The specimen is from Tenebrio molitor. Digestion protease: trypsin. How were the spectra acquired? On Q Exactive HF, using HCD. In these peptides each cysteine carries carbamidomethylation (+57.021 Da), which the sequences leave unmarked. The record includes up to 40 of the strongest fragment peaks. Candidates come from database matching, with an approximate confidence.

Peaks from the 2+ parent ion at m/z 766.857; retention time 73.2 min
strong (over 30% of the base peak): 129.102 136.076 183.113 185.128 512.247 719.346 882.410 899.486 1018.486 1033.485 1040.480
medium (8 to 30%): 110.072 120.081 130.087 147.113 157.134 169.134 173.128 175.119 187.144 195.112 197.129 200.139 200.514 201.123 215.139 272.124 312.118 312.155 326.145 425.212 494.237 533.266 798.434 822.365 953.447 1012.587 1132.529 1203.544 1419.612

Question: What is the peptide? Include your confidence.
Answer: ISEYSAYWEQTR
Probability correct: 0.99
Other contenders: none

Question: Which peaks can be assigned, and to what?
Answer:
m/z 175.12: y1+ +R
m/z 533.27: y4+ +EQT
m/z 719.35: y5+ +W
m/z 882.41: y6+ +Y
m/z 953.45: y7+ +A
m/z 1040.48: y8+ +S
m/z 1203.54: y9+ +Y
m/z 1419.61: y11+ +SE
m/z 201.12: b2+ +IS
m/z 183.11: b2-H2O+
m/z 312.16: b3-H2O+
m/z 173.13: a2+
m/z 136.08: immonium Y

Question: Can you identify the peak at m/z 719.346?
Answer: The annotation at m/z 719.346 is y5+, which stands for the last 5 residues (WEQTR), charge 1+.

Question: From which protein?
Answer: Pyruvate carboxylase (GEV33_011048, A0A8J6HBQ2), residues 831 to 842.

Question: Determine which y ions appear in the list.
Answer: y1, y4, y5, y6, y7, y8, y9 and y11.

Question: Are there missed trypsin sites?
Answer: No.